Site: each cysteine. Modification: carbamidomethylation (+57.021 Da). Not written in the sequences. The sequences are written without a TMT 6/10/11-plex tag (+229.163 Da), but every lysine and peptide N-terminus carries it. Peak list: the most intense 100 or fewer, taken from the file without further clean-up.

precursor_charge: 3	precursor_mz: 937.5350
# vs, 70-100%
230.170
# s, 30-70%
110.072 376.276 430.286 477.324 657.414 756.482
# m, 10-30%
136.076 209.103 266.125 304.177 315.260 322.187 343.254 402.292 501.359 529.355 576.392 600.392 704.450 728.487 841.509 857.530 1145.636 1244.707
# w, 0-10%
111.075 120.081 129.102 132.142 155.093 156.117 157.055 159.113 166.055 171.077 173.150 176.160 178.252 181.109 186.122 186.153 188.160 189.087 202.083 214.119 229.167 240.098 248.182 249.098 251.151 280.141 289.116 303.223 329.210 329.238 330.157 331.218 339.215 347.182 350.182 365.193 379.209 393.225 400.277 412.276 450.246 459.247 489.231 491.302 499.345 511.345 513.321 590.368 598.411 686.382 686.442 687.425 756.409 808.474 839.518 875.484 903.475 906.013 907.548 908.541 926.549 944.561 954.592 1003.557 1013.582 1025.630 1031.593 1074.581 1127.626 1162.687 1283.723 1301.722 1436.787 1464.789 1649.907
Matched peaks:
110.072 → Imm-H
111.075 → Imm-H+i
136.076 → Imm-Y
171.077 → internal-TS-H2O
181.109 → internal-AH-CO
186.122 → internal-NV-CO
189.087 → internal-TS
202.083 → internal-SN
209.103 → internal-AH
214.119 → internal-NV
230.170 → cleaved tag
251.151 → internal-IH
266.125 → internal-HQ
280.141 → internal-AHA
289.116 → internal-SSN
315.260 → a1
322.187 → internal-LAH
343.254 → b1
365.193 → internal-HQV
376.276 → y1
379.209 → internal-IHQ
393.225 → internal-LAHA
402.292 → a2
412.276 → b2-H2O
430.286 → b2
450.246 → internal-AIHQ
459.247 → internal-HAIH
477.324 → y2
501.359 → a3
511.345 → b3-H2O
513.321 → y7²⁺
529.355 → b3
576.392 → y3
600.392 → b4
657.414 → b5
686.442 → y4-H2O
687.425 → y4-NH3
704.450 → y4
728.487 → a6
756.482 → b6
839.518 → b7-H2O
841.509 → y5
857.530 → b7
926.549 → b8-H2O
944.561 → b8
954.592 → y6
1013.582 → b9-H2O
1025.630 → y7
1031.593 → b9
1127.626 → b10-H2O
1145.636 → b10
1162.687 → y8
1244.707 → b11
1283.723 → b12-H2O
1301.722 → b12
1436.787 → a13
1464.789 → b13
ID: ISVAGVTSSNVGYLAHAIHQVTK (almost certain)
PTMs: only the fixed ones
Formula: C120[13C]8H210N32[15N]2O36
Calculated monoisotopic mass: 2809.5856 Da
Mass error: -0.9 ppm
Matched intensity: 82%
Protein match: Aspartate aminotransferase, mitochondrial (GOT2, P00505)
Organism: Homo sapiens
Measured neutral mass: 2809.583 Da
Residues whose order the peaks leave open: L14-A15

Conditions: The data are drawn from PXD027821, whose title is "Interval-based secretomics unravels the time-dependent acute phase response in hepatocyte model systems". organism=Homo sapiens. Sample details: material: secretome (cell culture supernatant). Protease used: trypsin. The instrument used was Q Exactive.